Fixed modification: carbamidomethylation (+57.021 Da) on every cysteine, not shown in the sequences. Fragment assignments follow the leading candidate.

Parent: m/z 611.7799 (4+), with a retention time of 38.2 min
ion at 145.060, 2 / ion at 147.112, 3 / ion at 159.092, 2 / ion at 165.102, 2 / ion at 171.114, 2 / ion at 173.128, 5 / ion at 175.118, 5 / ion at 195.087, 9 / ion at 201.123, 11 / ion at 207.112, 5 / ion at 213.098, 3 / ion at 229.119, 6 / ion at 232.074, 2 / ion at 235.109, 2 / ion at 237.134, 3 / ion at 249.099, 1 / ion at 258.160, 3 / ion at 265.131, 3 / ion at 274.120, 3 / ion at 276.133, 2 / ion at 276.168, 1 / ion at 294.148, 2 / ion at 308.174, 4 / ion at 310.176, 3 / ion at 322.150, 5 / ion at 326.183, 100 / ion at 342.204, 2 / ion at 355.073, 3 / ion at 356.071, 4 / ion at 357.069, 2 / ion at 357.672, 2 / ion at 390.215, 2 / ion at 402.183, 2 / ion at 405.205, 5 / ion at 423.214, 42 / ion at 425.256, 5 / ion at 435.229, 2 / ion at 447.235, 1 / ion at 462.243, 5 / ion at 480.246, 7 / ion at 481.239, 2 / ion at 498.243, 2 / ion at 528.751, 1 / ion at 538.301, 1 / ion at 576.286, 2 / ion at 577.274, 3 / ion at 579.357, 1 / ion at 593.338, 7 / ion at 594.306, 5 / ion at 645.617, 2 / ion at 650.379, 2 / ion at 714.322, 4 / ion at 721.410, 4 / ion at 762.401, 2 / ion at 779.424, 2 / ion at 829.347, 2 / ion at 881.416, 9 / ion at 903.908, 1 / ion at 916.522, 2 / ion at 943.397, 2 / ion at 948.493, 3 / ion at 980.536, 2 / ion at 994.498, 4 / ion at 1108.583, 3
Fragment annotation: {"b2": 145.060, "immonium W": 159.092, "y1": 175.118, "y2-H2O": 258.160, "b3-H2O": 274.120, "y2": 276.168, "y5 2+": 357.672, "y3": 462.243, "y8 2+": 528.751, "y4": 577.274, "y5": 714.322, "y6": 829.347, "y14-H2O 2+": 903.908, "y7": 943.397}
Interpretation: GSFSIQHTYH[Oxidation]VDINDHDWTR, probability 20% / GSFSIQH[Oxidation]TYHVDINDHDWTR, probability 20%
Measured neutral mass: 2443.090 Da

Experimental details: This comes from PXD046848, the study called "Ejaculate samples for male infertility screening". The sample was prepared from Homo sapiens. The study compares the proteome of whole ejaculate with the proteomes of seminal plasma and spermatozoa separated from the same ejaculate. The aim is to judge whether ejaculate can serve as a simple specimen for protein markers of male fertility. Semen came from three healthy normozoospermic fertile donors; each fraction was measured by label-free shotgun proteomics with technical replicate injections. Sample details: material: whole ejaculate; clinical group: healthy normozoospermic fertile. The digesting enzyme was trypsin. Spectrometer: Q Exactive HF.